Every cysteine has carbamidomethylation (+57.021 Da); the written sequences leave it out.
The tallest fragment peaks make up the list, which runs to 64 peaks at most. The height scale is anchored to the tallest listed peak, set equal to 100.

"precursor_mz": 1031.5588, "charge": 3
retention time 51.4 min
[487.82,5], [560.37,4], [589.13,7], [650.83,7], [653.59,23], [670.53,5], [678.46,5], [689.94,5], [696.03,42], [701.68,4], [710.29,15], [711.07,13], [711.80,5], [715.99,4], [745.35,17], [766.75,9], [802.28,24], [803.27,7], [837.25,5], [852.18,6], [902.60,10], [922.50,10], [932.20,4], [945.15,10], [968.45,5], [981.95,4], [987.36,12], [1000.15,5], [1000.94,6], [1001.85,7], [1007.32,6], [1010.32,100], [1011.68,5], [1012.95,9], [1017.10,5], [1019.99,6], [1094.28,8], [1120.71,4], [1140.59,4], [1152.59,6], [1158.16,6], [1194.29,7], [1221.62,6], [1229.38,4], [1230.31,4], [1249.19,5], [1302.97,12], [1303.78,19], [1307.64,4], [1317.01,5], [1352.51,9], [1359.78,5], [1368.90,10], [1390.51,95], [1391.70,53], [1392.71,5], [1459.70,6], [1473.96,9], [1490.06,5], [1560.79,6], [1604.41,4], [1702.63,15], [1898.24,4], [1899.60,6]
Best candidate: M(+15.99)LQVYKEVIEGLLAVPVYEGQKTPSER (prob. 99%)
Mods: oxidation on M1
Precursor error: +9.1 ppm
Explained intensity: 50%
Cleavages seen: 13 of 26
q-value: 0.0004
Source protein: Proline--tRNA ligase (proS, A0A2T5I971)
Organism: Trichococcus patagoniensis
Measured neutral mass: 3091.655 Da
Fragment assignments: {"589.13": "y5", "1194.29": "y10", "1390.51": "y12", "745.35": "y13 2+", "837.25": "y15 2+", "922.50": "y17 2+", "987.36": "y18 2+", "696.03": "y19 3+", "1221.62": "y22 2+", "1352.51": "y24 2+", "1007.32": "b8", "653.59": "b11 2+", "710.29": "b12 2+", "766.75": "b13 2+", "802.28": "b14 2+", "1702.63": "b15", "1459.70": "b26 2+", "1302.97": "y23 2+ or b23 2+", "1391.70": "y12 isotope"}

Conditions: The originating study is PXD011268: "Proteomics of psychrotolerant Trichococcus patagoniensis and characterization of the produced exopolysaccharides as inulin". Taxonomy: Trichococcus patagoniensis. Sample details: strain: DSM 18806T; material: cells; treatment: growth at 0 °C; extract: French press lysate, in-gel tryptic digest; fraction: gel slice b. Protease for the digest: trypsin. MS/MS on LTQ Orbitrap, fragmentation by CID. Fragment tolerance: 0.5 m/z.